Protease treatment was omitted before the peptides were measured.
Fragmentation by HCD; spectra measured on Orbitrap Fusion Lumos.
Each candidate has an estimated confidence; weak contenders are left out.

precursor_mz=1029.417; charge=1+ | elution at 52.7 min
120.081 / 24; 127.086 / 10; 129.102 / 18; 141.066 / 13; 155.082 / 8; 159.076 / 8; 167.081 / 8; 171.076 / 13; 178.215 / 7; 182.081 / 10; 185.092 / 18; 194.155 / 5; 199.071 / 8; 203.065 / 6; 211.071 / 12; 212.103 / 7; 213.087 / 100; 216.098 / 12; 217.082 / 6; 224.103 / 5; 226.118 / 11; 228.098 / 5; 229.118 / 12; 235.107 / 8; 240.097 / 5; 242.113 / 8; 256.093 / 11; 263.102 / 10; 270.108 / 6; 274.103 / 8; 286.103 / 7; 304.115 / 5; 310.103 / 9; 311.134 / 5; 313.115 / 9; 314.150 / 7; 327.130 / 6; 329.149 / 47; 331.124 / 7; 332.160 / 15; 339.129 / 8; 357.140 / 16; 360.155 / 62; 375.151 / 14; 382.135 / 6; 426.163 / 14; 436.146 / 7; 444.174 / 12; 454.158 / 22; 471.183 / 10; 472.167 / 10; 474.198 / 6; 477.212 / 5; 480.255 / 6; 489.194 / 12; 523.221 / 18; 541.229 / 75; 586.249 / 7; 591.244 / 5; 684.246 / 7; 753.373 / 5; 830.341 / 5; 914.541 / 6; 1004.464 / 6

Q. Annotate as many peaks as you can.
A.
y1	182.081
y2	329.149
y3	444.174
y4	541.229
b2	159.076
b3	274.103
b4	375.151
b5	489.194
b6	586.249
y3-H2O	426.163
y4-H2O	523.221
b4-H2O	357.140
b5-H2O	471.183
b5-NH3	472.167
b7-NH3	684.246
int SDT-H2O	286.103
int SDT	304.115
int DTN-H2O	313.115
int NPD	327.130
int DTN	331.124
int PDF	360.155
int NPDF	474.198
immonium F	120.081

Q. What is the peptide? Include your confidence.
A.
1. ASDTNPDFY	99%

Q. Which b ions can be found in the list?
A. b2, b3, b4, b5 and b6.